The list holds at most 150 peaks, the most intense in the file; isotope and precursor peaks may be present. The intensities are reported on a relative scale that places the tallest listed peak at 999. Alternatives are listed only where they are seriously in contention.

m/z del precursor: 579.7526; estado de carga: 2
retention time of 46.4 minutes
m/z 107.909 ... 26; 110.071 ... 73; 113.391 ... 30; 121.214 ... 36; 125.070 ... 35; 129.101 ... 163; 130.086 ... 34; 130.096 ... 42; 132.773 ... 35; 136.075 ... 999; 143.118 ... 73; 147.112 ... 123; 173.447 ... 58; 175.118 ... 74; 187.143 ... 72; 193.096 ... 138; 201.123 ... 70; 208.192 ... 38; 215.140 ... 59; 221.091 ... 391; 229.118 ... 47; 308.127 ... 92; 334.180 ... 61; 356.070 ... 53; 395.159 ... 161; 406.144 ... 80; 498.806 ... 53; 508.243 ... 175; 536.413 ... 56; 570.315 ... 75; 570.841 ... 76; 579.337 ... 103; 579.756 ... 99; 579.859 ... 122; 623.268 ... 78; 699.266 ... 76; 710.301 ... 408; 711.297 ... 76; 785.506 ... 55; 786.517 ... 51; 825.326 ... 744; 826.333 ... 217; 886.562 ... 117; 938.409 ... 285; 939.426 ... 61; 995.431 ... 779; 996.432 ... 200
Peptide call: YGLDSDLSC(cm)K, 99%
Modifications: carboxymethylation on C9; Elemental formula: C48H75N11O20S; Mass error: -0.4 ppm; Share of listed intensity explained: 74%; Bond coverage: 9 of 9; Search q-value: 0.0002; Protein's organism: Homo sapiens; Precursor neutral mass: 1157.491 Da; Order not shown by the fragments: none
Peak identities:
147.112  y1
308.127  y2
395.159  y3
508.243  y4
623.268  y5
710.301  y6
825.326  y7
938.409  y8
995.431  y9
221.091  b2
334.180  b3
129.101  y1-18
130.086  y1-17
193.096  a2
201.123  internal LS
229.118  internal LD
136.075  Y immonium
826.333  y7 13C
996.432  y9 13C

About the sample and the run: Material from Homo sapiens was analysed. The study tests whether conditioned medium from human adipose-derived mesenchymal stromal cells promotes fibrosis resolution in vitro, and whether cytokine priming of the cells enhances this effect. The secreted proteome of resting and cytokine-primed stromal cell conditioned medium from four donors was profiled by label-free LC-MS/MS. Sample details: strain: adipose-derived mesenchymal stromal cells; material: conditioned medium; treatment: none (resting); extract: proteins retained on 3 kDa filter. The protein sample was treated with trypsin for digestion. These spectra were measured on Orbitrap Fusion.